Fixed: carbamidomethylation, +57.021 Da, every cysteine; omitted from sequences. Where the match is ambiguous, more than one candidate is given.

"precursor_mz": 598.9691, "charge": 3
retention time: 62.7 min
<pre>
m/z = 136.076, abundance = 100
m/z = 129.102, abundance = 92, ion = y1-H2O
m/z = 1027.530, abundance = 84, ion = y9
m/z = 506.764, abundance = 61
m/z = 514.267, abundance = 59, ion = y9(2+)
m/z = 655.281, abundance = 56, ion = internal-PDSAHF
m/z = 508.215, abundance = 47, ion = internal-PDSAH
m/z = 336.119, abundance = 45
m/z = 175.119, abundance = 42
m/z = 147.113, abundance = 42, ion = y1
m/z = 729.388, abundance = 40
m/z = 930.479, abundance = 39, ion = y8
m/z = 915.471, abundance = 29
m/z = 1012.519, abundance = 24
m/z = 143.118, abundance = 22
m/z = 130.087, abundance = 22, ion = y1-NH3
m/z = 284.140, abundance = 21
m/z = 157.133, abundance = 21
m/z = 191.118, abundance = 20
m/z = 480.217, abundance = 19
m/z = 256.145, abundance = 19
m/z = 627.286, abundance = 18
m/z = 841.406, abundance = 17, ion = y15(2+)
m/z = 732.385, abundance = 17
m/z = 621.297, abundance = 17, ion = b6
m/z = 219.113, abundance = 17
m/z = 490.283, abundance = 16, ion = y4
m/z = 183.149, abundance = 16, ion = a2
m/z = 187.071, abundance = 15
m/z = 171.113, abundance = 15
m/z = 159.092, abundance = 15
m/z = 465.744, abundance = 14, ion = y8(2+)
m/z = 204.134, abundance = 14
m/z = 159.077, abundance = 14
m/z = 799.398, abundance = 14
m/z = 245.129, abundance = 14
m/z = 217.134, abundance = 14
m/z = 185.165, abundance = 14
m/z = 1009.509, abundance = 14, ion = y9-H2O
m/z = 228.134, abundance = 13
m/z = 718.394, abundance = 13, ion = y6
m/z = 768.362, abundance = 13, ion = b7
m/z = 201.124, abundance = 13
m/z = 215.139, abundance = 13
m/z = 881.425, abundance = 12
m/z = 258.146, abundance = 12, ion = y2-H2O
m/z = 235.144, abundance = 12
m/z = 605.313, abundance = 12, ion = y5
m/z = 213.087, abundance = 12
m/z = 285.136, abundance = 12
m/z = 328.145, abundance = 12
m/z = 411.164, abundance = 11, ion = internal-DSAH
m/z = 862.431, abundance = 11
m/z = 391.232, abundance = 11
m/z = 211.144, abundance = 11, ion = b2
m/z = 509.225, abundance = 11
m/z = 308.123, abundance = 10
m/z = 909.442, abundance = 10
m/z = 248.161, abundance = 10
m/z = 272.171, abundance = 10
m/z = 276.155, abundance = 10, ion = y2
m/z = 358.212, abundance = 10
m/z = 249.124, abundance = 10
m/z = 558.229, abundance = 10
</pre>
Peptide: IPDSAHFPPDIDTLEK, confident, 99%
Mass error: +1.1 ppm
Matched intensity: 42%
Source protein: 4-vinyl reductase 4VR domain-containing protein (MXAN_6755, Q1CXK1)
Protein's organism: Myxococcus xanthus
Neutral mass: 1793.885 Da
Order taken from the database: D3-H6, P9-D10, T13-L14

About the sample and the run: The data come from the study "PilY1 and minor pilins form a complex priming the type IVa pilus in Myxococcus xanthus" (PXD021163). The specimen is from Myxococcus xanthus DK 1622. Recorded for this sample: strain: DK1622 derivative. The proteins were cleaved with trypsin. Acquired on Q Exactive.